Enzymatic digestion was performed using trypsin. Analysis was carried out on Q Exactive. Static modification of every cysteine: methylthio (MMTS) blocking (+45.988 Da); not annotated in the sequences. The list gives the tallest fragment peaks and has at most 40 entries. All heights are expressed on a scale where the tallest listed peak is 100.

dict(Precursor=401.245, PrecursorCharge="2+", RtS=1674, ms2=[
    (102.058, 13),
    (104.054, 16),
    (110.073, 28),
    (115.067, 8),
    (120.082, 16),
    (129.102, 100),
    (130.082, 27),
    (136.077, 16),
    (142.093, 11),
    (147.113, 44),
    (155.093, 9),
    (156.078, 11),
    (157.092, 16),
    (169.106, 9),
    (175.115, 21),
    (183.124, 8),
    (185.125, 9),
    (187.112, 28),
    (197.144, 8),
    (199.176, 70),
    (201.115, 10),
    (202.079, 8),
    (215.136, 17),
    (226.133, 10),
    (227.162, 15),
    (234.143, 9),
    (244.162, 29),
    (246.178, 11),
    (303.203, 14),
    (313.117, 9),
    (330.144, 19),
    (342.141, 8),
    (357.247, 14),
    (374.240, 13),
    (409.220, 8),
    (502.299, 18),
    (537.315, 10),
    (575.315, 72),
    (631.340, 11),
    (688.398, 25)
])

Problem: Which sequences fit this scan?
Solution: LLSNAGVK
Reliability: confident, 99%

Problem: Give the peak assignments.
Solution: 129.102 y1-H2O | 147.113 y1 | 246.178 y2 | 303.203 y3 | 330.144 int SNAG | 374.240 y4 | 575.315 y6 | 688.398 y7